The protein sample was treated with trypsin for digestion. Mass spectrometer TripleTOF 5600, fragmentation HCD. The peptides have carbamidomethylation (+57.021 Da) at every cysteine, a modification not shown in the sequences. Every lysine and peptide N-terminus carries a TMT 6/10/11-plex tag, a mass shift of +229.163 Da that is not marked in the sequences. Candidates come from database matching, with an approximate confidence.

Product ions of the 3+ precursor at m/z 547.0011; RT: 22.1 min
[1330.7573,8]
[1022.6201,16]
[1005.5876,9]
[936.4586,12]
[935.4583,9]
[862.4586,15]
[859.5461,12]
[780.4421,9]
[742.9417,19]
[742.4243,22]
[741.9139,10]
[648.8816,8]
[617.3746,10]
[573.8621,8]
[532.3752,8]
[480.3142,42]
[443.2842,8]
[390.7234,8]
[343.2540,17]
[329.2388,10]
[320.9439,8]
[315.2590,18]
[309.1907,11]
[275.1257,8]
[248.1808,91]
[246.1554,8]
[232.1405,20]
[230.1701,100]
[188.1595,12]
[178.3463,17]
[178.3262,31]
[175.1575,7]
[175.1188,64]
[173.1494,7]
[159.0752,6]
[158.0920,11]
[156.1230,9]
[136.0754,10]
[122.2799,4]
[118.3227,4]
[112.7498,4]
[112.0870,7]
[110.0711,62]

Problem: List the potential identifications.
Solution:
1. IHHYVVEKR (0.99)

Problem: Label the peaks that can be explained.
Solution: immonium H (110.0711), immonium R-NH3 (112.0870), immonium Y (136.0754), y1-NH3 (158.0920), y1 (175.1188), intact tag (230.1701), internal HH (275.1257), b3(2+) (309.1907), a1 (315.2590), b1 (343.2540), b4(2+) (390.7234), b2 (480.3142), y2 (532.3752), b3 (617.3746), y8(2+) (648.8816), b4 (780.4421), y5 (859.5461), y6-NH3 (1005.5876), y6 (1022.6201)